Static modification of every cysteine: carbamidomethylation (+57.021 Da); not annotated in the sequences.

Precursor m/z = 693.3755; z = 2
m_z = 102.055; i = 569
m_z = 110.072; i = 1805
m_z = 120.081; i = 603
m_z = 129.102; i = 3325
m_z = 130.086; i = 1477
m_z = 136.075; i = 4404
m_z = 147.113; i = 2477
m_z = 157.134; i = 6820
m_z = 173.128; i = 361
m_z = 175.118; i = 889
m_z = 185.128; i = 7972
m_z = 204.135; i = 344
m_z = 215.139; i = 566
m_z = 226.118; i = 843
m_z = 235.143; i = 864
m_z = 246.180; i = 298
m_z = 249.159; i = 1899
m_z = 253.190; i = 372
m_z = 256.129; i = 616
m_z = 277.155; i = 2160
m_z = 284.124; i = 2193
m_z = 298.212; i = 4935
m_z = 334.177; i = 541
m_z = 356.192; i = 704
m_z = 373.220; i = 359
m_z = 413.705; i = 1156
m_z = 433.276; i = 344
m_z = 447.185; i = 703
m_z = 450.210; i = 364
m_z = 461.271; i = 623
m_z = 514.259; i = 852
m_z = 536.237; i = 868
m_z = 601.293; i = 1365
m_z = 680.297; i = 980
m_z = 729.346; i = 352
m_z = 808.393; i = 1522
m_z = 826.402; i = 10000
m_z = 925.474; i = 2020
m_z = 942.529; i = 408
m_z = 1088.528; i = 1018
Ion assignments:
147.113	y1 +K
514.259	y4 +HTE
601.293	y5 +S
729.346	y6 +Q
826.402	y7 +P
413.705	y7++
925.474	y8 +V
1088.528	y9 +Y
185.128	b2 +AL
298.212	b3 +L
461.271	b4 +Y
129.102	y1-H2O
130.086	y1-NH3
808.393	y7-H2O
157.134	a2
433.276	a4
226.118	int(PQ)
249.159	int(LY-CO)
277.155	int(LY)
450.210	int(PQSH)
680.297	int(PQSHTE)
102.055	imm. E
110.072	imm. H
136.075	imm. Y
Peptide candidates:
1. ALLYVPQSHTEK, almost certain
Chemical formula: C63H100N16O19
Monoisotopic mass: 1384.7351 Da
Backbone bonds with an ion: 8 of 11
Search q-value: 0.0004
Organism: Leishmania mexicana

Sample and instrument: Material from Leishmania mexicana MHOM/GT/2001/U1103 was analysed. Sample conditions: run type: fraction series; time: promastigote stage; material: deflagellated cell bodies; extract: detergent-soluble (1% octylglucoside supernatant); fraction: gel slice 3. Cleavage enzyme: trypsin. Recorded on Q Exactive.